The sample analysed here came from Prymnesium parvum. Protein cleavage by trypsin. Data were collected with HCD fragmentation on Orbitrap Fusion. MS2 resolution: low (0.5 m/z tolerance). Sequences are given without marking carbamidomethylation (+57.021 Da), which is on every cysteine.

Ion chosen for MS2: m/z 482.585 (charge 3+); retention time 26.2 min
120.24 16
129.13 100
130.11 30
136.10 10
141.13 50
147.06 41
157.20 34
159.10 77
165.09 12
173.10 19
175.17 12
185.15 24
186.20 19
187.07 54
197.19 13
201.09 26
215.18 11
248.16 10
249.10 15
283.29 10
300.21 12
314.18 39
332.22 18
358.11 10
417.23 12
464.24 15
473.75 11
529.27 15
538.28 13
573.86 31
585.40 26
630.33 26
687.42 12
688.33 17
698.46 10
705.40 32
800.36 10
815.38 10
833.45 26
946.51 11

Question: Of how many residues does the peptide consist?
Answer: Residues: 13.

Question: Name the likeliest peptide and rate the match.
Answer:
  GELAEIKEEDGKK - confident, 99%

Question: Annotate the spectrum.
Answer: 129.13 y_1-H2O, 147.06 y_1, 159.10 a_2, 187.07 b_2, 300.21 b_3, 314.18 y_3-H2O, 332.22 y_3, 417.23 y_7(2+), 473.75 y_8(2+), 529.27 y_9-H2O(2+), 538.28 y_9(2+), 573.86 y_10(2+), 630.33 y_11(2+), 688.33 y_6-NH3, 705.40 y_6, 833.45 y_7, 946.51 y_8

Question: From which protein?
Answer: Glutathione reductase (AB1Y20_022870, A0AB34JC49), residues 263 to 275.

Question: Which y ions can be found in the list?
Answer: y1, y3, y6, y7, y8, y9, y10 and y11.